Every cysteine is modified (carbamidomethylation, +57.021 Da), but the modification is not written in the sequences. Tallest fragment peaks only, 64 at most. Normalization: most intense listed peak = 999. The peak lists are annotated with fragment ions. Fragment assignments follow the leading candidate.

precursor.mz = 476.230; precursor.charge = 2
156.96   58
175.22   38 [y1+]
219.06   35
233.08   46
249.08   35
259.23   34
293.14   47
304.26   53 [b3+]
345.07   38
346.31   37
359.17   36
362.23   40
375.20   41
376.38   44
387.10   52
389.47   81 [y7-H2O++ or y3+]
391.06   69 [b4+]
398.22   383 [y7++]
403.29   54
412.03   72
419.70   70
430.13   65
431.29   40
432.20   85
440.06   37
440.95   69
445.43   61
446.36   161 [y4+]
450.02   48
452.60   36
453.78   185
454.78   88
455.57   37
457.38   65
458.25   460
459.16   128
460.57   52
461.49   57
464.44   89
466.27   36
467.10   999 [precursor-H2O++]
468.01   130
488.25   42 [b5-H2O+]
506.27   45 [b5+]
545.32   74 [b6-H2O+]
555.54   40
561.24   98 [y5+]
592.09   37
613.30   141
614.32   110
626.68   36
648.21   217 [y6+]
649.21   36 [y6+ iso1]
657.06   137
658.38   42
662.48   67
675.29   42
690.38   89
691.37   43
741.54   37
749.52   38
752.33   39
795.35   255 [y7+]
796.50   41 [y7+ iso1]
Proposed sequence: GVFSDGVDR
Probability: 99%
PTMs: none | Theoretical neutral mass: 950.4458 Da | Bond coverage: 5 of 8 | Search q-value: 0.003

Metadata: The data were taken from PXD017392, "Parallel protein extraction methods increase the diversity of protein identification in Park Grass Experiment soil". Experimental condition: organism: uncultivated soil bacteria; material: soil (bacterial protein); setting: grassland soil, untreated control area, 5-10 cm depth. Proteins were subjected to digestion with trypsin. The spectra were recorded on LTQ Orbitrap. Expect fragment mass errors of up to 0.5 m/z.